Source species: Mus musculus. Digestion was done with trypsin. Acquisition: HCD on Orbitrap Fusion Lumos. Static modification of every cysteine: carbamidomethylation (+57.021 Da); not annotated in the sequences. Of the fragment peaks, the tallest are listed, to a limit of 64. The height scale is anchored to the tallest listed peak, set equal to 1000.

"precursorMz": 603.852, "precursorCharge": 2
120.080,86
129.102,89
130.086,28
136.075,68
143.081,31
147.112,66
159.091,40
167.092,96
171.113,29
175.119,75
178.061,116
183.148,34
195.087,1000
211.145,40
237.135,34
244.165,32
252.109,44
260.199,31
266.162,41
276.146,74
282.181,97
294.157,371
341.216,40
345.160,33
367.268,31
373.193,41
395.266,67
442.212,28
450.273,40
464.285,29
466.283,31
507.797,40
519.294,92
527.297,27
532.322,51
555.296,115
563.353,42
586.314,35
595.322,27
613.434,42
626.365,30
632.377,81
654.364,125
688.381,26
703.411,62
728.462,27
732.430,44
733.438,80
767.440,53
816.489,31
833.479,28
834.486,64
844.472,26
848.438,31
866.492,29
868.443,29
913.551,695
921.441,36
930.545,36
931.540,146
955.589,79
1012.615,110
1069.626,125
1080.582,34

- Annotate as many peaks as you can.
  195.087 = b2, 913.551 = y8, 294.157 = b3, 654.364 = PLALCV internal, 555.296 = PLALC internal, 1012.615 = y9, 282.181 = PLA internal, 167.092 = a2, 519.294 = y4, 129.102 = y1-H2O, 632.377 = y5, 276.146 = b3-H2O, 395.266 = PLAL internal, 147.112 = y1, 703.411 = y6, 373.193 = b4-H2O, 266.162 = a3, 211.145 = PL internal, 183.148 = PL-CO internal, 237.135 = HV internal, 345.160 = ALC internal, 848.438 = b8, 816.489 = y7, 260.199 = y2, 130.086 = y1-NH3

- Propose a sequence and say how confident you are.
  GHVPLALCVLK, 0.99

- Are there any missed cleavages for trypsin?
  No.

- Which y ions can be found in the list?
  y1, y2, y4, y5, y6, y7, y8 and y9.

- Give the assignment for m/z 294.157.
  m/z 294.157 is due to b3, that is, the first 3 residues (GHV), charge 1+.

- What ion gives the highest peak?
  m/z 195.087 is due to b2, that is, the first 2 residues (GH), charge 1+.